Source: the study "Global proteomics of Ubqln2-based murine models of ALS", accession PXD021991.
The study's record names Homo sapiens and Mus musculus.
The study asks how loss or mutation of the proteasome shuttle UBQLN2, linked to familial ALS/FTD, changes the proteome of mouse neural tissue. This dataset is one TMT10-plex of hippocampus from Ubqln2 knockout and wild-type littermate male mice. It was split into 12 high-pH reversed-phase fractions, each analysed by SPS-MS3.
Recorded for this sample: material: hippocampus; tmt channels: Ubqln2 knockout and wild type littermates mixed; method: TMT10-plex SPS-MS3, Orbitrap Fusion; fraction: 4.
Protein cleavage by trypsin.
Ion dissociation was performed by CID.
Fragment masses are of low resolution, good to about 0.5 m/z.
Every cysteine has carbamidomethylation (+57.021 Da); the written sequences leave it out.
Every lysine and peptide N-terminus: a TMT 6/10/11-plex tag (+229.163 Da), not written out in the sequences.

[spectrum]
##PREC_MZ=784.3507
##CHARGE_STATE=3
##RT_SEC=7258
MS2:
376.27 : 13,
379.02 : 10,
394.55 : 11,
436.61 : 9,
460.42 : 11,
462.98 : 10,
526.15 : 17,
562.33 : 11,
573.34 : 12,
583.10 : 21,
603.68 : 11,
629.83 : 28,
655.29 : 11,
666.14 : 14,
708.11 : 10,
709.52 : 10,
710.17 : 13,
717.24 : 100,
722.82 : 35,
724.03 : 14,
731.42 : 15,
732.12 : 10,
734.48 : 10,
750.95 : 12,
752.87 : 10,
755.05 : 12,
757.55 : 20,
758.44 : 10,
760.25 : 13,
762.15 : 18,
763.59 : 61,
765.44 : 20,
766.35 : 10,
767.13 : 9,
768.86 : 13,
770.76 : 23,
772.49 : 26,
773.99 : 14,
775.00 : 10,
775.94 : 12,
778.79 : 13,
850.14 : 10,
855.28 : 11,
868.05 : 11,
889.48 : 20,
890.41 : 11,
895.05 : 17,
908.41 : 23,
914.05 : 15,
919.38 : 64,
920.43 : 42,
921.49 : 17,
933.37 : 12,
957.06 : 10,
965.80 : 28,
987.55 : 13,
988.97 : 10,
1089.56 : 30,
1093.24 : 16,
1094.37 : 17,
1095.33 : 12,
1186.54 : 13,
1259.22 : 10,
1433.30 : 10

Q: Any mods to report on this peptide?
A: No modifications to list.

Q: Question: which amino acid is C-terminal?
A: R = arginine.

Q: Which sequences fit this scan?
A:
* EESSEQPELCYDEFGFR | 0.99

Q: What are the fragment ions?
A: 379.02 is y3, 526.15 is y4, 573.34 is b8++, 603.68 is y9++, 629.83 is b9++, 655.29 is y5, 717.24 is y11++, 919.38 is b6, 920.43 is b6 13C, 933.37 is y7, 1093.24 is y8

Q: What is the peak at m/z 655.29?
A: The ion observed at m/z 655.29 is y5. It represents the last 5 residues (EFGFR), charge 1+.

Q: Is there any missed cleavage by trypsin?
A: No site was missed.

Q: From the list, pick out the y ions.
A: y3, y4, y5, y7, y8, y9 and y11.

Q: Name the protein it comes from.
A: Small G protein signaling modulator 3 (Sgsm3, Q8VCZ6, Mus musculus), residues 33 to 49.